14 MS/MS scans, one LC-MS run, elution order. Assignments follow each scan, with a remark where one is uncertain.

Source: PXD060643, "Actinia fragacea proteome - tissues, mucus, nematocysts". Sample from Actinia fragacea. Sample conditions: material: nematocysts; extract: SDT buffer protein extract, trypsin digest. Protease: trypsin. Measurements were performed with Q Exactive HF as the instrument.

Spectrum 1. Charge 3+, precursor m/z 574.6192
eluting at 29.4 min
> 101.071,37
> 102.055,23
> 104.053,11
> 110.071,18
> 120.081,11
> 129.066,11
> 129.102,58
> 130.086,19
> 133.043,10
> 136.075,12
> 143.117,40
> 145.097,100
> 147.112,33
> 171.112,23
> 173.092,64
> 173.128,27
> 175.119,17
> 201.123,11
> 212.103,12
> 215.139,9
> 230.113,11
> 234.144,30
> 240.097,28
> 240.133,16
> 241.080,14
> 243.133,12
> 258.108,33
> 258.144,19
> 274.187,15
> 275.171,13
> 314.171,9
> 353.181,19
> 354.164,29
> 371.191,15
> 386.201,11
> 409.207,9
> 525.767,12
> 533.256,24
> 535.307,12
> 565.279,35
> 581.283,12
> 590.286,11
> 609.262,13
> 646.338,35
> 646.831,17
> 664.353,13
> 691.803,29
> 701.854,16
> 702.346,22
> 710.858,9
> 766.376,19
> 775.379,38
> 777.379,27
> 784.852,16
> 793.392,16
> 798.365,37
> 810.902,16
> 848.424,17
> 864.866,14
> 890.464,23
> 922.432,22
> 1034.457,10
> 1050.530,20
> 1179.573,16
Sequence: unidentified

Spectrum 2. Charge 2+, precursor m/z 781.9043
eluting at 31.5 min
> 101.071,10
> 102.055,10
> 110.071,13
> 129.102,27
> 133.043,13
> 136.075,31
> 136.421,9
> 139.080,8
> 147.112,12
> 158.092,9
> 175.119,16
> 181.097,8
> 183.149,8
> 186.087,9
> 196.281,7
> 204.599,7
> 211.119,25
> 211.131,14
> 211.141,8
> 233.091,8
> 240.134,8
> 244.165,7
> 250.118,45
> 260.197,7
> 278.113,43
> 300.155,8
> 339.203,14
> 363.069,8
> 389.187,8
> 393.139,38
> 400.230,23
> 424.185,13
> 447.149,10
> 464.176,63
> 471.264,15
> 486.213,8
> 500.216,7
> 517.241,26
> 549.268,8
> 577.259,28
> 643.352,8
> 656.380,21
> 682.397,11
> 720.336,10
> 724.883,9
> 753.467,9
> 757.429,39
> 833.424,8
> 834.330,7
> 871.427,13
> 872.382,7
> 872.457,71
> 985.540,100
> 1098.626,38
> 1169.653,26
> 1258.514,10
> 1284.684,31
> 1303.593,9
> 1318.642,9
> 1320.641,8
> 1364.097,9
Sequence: NYDAIIDTGKAPQR at M+1, 99%
Mods: none
Molecular formula: C67H108N20O23
Explained intensity: 62%
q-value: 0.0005
Protein: Glycine N-methyltransferase (LOC116294365, A0A6P8HN73)
Order not fixed by the main ion series: N1-Y2, G9-K10, P12-Q13
Ions assigned: {"175.119": "y1", "400.230": "y3", "471.264": "y4", "656.380": "y6", "757.429": "y7", "872.457": "y8", "985.540": "y9", "1098.626": "y10", "1169.653": "y11", "1284.684": "y12", "278.113": "b2", "393.139": "b3", "464.176": "b4", "577.259": "b5", "158.092": "y1-NH3", "447.149": "b4-NH3", "250.118": "a2", "549.268": "a5", "300.155": "DAI internal", "101.071": "imm(Q)", "136.075": "imm(Y)"}

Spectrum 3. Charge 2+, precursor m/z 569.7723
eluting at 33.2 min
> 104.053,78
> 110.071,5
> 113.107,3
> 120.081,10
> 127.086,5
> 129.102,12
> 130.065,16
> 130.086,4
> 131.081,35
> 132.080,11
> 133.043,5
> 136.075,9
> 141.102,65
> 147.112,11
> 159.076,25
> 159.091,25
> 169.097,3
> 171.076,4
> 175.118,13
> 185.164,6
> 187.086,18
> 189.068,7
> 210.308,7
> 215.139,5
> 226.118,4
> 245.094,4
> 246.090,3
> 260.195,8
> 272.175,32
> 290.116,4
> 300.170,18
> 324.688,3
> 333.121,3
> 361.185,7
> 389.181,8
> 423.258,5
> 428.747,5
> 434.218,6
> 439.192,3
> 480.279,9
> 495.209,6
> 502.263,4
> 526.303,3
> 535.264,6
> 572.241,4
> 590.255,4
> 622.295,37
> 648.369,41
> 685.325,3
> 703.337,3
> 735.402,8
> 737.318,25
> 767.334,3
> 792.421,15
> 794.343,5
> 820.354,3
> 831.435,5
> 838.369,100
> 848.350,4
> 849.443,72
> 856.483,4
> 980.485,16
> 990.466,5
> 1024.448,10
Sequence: LWTDSTC(+57.02)VR at M+1, 99%
Mods: carbamidomethylation on C7
Molecular formula: C48H76N14O16S
Explained intensity: 31%
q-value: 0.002
Protein: Metalloendopeptidase (LOC116290999, A0A6P8HE49)
Order not fixed by the main ion series: C7-V8
Ions assigned: {"175.118": "y1", "434.218": "y3", "535.264": "y4", "622.295": "y5", "737.318": "y6", "838.369": "y7", "1024.448": "y8", "300.170": "b2", "820.354": "y7-H2O", "272.175": "a2", "133.043": "imm(C(cam))", "159.091": "imm(W)"}

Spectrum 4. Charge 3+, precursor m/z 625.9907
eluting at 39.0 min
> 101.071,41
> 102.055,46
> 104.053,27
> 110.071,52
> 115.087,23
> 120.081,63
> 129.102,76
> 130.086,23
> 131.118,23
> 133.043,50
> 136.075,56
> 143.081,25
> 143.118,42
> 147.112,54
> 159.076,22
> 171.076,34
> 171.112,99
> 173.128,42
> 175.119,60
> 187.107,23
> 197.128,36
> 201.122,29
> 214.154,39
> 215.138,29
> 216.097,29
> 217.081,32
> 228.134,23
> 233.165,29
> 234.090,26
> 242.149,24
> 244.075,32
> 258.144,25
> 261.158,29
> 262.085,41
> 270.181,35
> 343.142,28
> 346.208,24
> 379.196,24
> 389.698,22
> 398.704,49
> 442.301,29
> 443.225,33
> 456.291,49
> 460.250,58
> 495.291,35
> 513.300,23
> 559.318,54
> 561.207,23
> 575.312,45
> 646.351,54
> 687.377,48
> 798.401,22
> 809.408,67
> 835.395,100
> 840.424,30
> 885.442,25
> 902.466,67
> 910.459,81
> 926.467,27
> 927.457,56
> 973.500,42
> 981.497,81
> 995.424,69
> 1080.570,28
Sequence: QIATVMTSAASQQVNAQK, 99%
Mods: none
Molecular formula: C77H134N24O28S
Error: -0.9 ppm
Explained intensity: 28%
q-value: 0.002
Protein: Uncharacterized protein LOC116296688 (LOC116296688, A0A6P8HZ90)
Order not fixed by the main ion series: Q1-I2, A3-V5, M6-A9, S11-Q12, A16-Q17
Ions assigned: {"147.112": "y1", "346.208": "y3", "460.250": "y4", "559.318": "y5", "687.377": "y6", "902.466": "y8", "973.500": "y9", "242.149": "b2", "513.300": "b5", "129.102": "y1-H2O", "130.086": "y1-NH3", "258.144": "y2-NH3", "443.225": "y4-NH3", "798.401": "y7-NH3", "495.291": "b5-H2O", "885.442": "b9-H2O", "101.071": "a1", "214.154": "a2", "104.053": "imm(M)"}

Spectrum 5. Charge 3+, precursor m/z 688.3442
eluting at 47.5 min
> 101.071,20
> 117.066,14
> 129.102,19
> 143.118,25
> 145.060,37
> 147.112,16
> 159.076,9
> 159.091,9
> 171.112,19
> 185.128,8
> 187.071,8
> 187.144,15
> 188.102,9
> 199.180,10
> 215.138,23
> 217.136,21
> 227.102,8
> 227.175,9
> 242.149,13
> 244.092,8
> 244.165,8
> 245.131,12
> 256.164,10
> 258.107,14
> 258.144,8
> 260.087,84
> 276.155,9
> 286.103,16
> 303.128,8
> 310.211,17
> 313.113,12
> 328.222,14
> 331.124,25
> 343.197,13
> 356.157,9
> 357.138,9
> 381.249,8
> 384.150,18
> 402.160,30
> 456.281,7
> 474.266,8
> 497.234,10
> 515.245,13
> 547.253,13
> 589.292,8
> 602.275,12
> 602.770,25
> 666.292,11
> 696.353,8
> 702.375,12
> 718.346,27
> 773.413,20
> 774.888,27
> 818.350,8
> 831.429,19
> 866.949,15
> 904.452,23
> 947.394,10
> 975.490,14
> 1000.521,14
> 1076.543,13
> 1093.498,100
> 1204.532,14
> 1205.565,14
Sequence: SGDAALVTLQPSKDMC(+71.04)VEK, 35%
Ions assigned: {"147.112": "y1", "276.155": "y2", "774.888": "y13++", "831.429": "y14++", "866.949": "y15++", "145.060": "b2", "260.087": "b3", "331.124": "b4", "402.160": "b5", "515.245": "b6", "129.102": "y1-H2O", "258.144": "y2-H2O", "313.113": "b4-H2O", "384.150": "b5-H2O", "497.234": "b6-H2O", "117.066": "a2", "303.128": "a4", "244.092": "GDA internal", "256.164": "AAL internal", "258.107": "DAA internal", "343.197": "TLQ internal", "101.071": "imm(Q)"}

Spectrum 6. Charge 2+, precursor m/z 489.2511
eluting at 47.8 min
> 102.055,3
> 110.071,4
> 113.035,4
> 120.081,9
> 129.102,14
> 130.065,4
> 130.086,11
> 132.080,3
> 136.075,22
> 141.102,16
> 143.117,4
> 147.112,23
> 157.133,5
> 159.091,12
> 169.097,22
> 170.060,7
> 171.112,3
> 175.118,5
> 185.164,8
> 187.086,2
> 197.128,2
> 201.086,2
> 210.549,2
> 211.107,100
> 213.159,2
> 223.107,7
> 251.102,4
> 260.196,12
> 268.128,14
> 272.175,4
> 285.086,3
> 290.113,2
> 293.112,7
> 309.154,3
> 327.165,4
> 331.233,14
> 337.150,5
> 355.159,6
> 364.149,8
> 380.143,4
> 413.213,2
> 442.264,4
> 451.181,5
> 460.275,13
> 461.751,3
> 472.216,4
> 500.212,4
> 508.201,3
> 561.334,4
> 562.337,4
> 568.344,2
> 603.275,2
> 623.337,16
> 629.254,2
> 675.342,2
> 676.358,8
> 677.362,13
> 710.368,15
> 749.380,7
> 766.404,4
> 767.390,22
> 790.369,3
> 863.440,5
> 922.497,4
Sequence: LN(-17.03)GSYEALK, 75%
Ions assigned: {"147.112": "y1", "260.196": "y2", "331.233": "y3", "460.275": "y4", "623.337": "y5", "710.368": "y6", "767.390": "y7", "211.107": "b2", "268.128": "b3", "355.159": "b4", "129.102": "y1-H2O", "130.086": "y1-NH3", "442.264": "y4-H2O", "749.380": "y7-H2O", "251.102": "b3-NH3", "337.150": "b4-H2O", "500.212": "b5-H2O", "629.254": "b6-H2O", "327.165": "a4", "201.086": "EA internal", "293.112": "YE internal", "364.149": "YEA internal", "380.143": "SYE internal", "451.181": "SYEA internal", "102.055": "imm(E)", "136.075": "imm(Y)"}

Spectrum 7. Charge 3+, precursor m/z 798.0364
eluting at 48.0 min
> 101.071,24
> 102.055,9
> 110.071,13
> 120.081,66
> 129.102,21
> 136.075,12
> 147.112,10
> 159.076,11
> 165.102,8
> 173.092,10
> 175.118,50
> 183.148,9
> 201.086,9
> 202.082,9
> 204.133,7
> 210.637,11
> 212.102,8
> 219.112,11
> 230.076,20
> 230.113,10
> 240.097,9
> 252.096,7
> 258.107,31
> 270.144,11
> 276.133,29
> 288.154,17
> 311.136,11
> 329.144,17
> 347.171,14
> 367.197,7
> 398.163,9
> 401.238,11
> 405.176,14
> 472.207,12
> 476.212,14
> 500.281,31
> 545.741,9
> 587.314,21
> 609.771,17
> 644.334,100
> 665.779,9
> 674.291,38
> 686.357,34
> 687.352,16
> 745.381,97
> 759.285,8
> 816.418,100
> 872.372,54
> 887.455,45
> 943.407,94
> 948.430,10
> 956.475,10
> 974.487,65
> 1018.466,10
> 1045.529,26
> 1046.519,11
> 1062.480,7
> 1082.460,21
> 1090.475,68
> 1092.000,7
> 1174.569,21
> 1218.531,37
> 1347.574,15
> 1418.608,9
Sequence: none found

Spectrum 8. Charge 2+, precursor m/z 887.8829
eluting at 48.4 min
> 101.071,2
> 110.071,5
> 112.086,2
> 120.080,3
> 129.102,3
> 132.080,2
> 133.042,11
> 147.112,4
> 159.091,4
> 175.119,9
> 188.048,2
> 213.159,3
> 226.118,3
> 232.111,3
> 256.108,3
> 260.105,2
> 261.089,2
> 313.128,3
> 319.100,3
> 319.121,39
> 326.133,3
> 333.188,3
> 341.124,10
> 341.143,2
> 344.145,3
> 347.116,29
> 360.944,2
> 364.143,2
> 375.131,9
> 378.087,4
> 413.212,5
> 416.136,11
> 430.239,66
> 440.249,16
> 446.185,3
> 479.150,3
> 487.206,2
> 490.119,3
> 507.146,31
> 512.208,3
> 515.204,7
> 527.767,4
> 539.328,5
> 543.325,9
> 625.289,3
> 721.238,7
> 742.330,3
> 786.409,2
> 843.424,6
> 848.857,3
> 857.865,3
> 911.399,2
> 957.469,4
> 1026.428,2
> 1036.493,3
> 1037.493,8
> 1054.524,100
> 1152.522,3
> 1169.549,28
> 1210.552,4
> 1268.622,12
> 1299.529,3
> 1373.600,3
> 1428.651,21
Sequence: C(+57.02)WC(+57.02)VDPNGNE(+14.02)VPGTR, 35%
Ions assigned: {"175.119": "y1", "333.188": "y3", "430.239": "y4", "786.409": "y7", "843.424": "y8", "957.469": "y9", "1054.524": "y10", "527.767": "y10++", "1169.549": "y11", "1268.622": "y12", "1428.651": "y13", "347.116": "b2", "507.146": "b3", "721.238": "b5", "413.212": "y4-NH3", "1037.493": "y10-NH3", "1152.522": "y11-NH3", "133.042": "a1", "319.121": "a2", "479.150": "a3", "232.111": "C(+57.02)V-CO internal", "260.105": "C(+57.02)V internal", "375.131": "C(+57.02)VD internal", "446.185": "WC(+57.02)V internal", "625.289": "PNGNE(+14.02)V internal", "112.086": "imm(R-NH3)", "159.091": "imm(W)"}

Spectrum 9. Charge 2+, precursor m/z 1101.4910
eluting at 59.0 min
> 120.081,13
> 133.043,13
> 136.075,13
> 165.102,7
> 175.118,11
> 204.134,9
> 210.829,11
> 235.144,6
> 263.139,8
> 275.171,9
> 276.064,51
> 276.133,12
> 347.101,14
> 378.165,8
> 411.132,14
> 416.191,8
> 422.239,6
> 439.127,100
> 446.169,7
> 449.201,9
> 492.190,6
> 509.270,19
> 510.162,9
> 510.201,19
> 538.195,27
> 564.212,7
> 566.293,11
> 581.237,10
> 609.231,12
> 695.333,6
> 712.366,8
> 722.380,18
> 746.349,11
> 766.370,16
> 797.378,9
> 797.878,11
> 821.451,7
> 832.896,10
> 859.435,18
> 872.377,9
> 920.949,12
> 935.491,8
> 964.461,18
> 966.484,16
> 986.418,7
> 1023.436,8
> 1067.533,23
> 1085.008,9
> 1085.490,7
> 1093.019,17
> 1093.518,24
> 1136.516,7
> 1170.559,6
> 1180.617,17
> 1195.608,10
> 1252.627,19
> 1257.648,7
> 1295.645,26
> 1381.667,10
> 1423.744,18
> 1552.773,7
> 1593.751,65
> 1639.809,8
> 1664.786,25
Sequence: C(+57.02)DYVAPDEGPYNVNVSFAGK, 99%
Mods: carbamidomethylation on C1
Molecular formula: C97H140N24O33S
Error: -2.8 ppm
Explained intensity: 58%
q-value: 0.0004
Protein: Filamin-A-like (LOC116305872, A0A6P8IWE9)
Order not fixed by the main ion series: C1-D2, P6-D7, P10-Y11, N14-V15, G19-K20
Ions assigned: {"204.134": "y2", "275.171": "y3", "422.239": "y4", "509.270": "y5", "722.380": "y7", "821.451": "y8", "935.491": "y9", "1195.608": "y11", "1252.627": "y12", "1381.667": "y13", "1593.751": "y15", "797.378": "y15++", "1664.786": "y16", "832.896": "y16++", "276.064": "b2", "439.127": "b3", "538.195": "b4", "609.231": "b5", "133.043": "a1", "411.132": "a3", "510.201": "a4", "581.237": "a5", "235.144": "YV-CO internal", "263.139": "YV internal", "276.133": "FAG internal", "378.165": "DYV internal", "449.201": "DYVA internal", "120.081": "imm(F)", "136.075": "imm(Y)", "797.878": "y15++ 13C"}

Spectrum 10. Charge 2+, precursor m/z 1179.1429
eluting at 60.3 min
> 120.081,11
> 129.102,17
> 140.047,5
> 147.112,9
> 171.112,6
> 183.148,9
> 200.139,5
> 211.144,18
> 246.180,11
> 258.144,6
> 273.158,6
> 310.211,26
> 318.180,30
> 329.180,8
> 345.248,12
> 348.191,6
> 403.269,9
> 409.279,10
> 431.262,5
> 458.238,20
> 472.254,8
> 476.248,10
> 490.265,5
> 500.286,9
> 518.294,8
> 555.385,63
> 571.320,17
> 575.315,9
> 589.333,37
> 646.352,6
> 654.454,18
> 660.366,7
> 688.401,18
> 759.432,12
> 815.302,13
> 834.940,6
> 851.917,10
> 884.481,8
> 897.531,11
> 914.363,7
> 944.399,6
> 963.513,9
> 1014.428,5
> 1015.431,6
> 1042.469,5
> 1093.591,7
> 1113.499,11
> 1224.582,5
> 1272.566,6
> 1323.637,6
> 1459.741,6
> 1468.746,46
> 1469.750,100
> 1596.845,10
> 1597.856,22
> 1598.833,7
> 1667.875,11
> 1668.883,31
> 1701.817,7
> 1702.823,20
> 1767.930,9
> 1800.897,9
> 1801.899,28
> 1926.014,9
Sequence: VAFISAVAKPETEDQDVPLVVK at M+2, 80%; or VAFISAVAKPETEDQ(+0.98)DVPLVVK at M+1, 20%
Either deamidation, or the instrument picked a heavier isotope.
Protein: Dolichyl-diphosphooligosaccharide--protein glycosyltransferase subunit 1 (LOC116290634, A0A6P8HEY9)
Ions assigned (best match): {"147.112": "y1", "246.180": "y2", "345.248": "y3", "555.385": "y5", "654.454": "y6", "897.531": "y8", "1468.746": "y13", "1596.845": "y14", "1667.875": "y15", "171.112": "b2", "318.180": "b3", "431.262": "b4", "518.294": "b5", "589.333": "b6", "688.401": "b7", "759.432": "b8", "1701.817": "b16", "1800.897": "b17", "129.102": "y1-H2O", "500.286": "b5-H2O", "571.320": "b6-H2O", "403.269": "a4", "183.148": "PL-CO internal", "200.139": "AK internal", "211.144": "PL internal", "258.144": "SAV internal", "310.211": "VPL internal", "329.180": "SAVA internal", "348.191": "FIS internal", "409.279": "VPLV internal", "120.081": "imm(F)", "1469.750": "y13 13C", "1597.856": "y14 13C", "1668.883": "y15 13C", "1702.823": "b16 13C", "1801.899": "b17 13C"}

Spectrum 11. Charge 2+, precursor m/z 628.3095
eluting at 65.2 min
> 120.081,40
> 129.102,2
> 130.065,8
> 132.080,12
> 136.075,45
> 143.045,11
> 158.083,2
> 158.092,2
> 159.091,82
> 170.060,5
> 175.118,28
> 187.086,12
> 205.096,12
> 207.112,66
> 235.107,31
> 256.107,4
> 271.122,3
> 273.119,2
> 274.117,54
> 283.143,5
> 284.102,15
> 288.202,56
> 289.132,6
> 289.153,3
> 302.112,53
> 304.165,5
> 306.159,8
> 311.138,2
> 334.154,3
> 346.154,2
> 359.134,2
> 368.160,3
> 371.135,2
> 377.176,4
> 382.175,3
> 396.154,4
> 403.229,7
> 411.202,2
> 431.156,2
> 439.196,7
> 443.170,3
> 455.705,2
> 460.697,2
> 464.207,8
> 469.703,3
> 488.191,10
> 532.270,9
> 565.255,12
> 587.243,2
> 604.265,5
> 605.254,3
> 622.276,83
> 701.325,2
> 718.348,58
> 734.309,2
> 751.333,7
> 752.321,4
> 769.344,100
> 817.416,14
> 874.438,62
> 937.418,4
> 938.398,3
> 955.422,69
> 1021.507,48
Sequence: AYFGVWED(+14.02)VR, 80%
Ions assigned: {"175.118": "y1", "403.229": "y3", "532.270": "y4", "718.348": "y5", "817.416": "y6", "874.438": "y7", "1021.507": "y8", "235.107": "b2", "382.175": "b3", "439.196": "b4", "158.092": "y1-NH3", "701.325": "y5-NH3", "207.112": "a2", "411.202": "a4", "205.096": "FG internal", "283.143": "YF-CO internal", "304.165": "FGV internal", "311.138": "YF internal", "368.160": "YFG internal", "120.081": "imm(F)", "136.075": "imm(Y)", "159.091": "imm(W)"}

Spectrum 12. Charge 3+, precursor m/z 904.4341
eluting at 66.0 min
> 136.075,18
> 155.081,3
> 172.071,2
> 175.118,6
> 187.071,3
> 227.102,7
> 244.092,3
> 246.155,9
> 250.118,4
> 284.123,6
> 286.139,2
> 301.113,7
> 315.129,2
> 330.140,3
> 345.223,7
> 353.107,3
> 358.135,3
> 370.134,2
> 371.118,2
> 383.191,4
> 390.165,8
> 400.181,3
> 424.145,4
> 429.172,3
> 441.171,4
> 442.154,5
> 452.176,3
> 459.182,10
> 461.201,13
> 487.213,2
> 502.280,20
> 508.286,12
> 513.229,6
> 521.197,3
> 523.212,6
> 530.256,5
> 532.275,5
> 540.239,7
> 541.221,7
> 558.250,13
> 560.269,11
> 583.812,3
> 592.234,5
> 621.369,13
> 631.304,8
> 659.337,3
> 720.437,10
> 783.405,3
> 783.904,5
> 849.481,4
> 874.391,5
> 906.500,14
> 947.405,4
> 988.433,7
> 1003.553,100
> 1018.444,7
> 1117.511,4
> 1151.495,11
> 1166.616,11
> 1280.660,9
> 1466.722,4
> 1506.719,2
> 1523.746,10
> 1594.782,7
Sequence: ASN(+0.98)GQVPEYAVAGGENYPGEVLYVAR, 75%; or ASNGQ(+0.98)VPEYAVAGGENYPGEVLYVAR, 25%
Too few site-determining ions to place the modification firmly.
Protein: Natterin-4-like (LOC116306141, A0A6P8IY19)
Ions assigned (best match): {"175.118": "y1", "246.155": "y2", "345.223": "y3", "508.286": "y4", "621.369": "y5", "720.437": "y6", "849.481": "y7", "906.500": "y8", "1003.553": "y9", "502.280": "y9++", "1166.616": "y10", "583.812": "y10++", "1280.660": "y11", "1466.722": "y13", "1523.746": "y14", "1594.782": "y15", "459.182": "b5", "558.250": "b6", "947.405": "b9", "1018.444": "b10", "1117.511": "b11", "1506.719": "y14-NH3", "441.171": "b5-H2O", "442.154": "b5-NH3", "540.239": "b6-H2O", "541.221": "b6-NH3", "530.256": "a6", "155.081": "PG internal", "187.071": "GE internal", "227.102": "PE internal", "244.092": "EN internal", "284.123": "PGE internal", "286.139": "GEV internal", "301.113": "N(+0.98)GQ internal", "315.129": "AGGE internal", "358.135": "GGEN internal", "383.191": "PGEV internal", "390.165": "PEY internal", "400.181": "N(+0.98)GQV internal", "461.201": "PEYA internal", "560.269": "PEYAV internal", "631.304": "PEYAVA internal", "659.337": "PGEVLY internal", "136.075": "imm(Y)"}

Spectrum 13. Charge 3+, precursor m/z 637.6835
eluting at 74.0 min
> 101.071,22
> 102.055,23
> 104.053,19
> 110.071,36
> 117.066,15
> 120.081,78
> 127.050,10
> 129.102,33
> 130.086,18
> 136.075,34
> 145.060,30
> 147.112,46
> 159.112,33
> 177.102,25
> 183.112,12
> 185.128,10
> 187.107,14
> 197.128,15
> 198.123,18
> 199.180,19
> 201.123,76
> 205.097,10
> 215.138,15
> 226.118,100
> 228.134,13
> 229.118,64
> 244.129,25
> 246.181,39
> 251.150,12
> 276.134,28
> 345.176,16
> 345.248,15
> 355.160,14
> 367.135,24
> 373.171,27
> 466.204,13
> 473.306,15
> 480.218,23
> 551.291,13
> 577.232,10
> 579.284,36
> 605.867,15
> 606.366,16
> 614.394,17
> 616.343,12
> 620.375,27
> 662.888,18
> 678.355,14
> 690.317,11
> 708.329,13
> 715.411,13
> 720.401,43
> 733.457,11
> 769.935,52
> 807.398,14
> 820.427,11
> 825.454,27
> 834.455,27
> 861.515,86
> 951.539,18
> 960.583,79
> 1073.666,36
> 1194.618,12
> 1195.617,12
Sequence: GSVEVN(+0.98)NHLVGALFQVVK, 45%; or GSVEVN(+0.98)NHLVGAIFQVVK, 45%
I/L variants: identical fragment masses.
Ions assigned (best match): {"147.112": "y1", "246.181": "y2", "345.248": "y3", "473.306": "y4", "620.375": "y5", "733.457": "y6", "861.515": "y8", "960.583": "y9", "1073.666": "y10", "605.867": "y11++", "662.888": "y12++", "720.401": "y13++", "769.935": "y14++", "834.455": "y15++", "145.060": "b2", "244.129": "b3", "373.171": "b4", "129.102": "y1-H2O", "130.086": "y1-NH3", "825.454": "y15-H2O++", "127.050": "b2-H2O", "226.118": "b3-H2O", "355.160": "b4-H2O", "117.066": "a2", "345.176": "a4", "159.112": "SV-CO internal", "185.128": "AL internal", "187.107": "SV internal", "201.123": "VE-CO internal", "228.134": "QV internal", "229.118": "VE internal", "251.150": "HL internal", "276.134": "FQ internal", "367.135": "N(+0.98)NH internal", "466.204": "VN(+0.98)NH internal", "480.218": "N(+0.98)NHL internal", "101.071": "imm(Q)", "102.055": "imm(E)", "110.071": "imm(H)", "120.081": "imm(F)", "606.366": "y11++ 13C"}

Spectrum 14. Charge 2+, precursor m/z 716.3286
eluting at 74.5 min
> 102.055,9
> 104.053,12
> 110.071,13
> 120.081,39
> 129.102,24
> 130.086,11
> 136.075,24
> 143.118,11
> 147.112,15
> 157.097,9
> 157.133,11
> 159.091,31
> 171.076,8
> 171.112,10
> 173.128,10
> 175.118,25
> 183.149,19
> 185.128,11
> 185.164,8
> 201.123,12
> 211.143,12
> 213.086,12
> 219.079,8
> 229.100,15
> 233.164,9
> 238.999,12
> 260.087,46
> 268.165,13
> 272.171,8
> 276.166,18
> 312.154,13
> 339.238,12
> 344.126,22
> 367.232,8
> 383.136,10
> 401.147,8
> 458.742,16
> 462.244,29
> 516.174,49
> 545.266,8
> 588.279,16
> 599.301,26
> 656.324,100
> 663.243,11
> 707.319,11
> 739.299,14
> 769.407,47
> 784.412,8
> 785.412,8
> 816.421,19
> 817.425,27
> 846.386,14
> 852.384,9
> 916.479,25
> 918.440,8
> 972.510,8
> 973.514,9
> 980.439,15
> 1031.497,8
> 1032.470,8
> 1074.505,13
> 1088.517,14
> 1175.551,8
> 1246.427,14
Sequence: C(+39.99)LSGDFLGHWTR, 75%
Ions assigned: {"175.118": "y1", "276.166": "y2", "462.244": "y3", "599.301": "y4", "656.324": "y5", "769.407": "y6", "916.479": "y7", "458.742": "y7++", "1031.497": "y8", "1088.517": "y9", "1175.551": "y10", "588.279": "y10++", "344.126": "b3", "401.147": "b4", "516.174": "b5", "663.243": "b6", "383.136": "b4-H2O", "229.100": "a2", "707.319": "parent-H2O++", "143.118": "LG-CO internal", "171.112": "LG internal", "173.128": "LS-CO internal", "201.123": "LS internal", "260.087": "SGD internal", "110.071": "imm(H)", "120.081": "imm(F)", "159.091": "imm(W)"}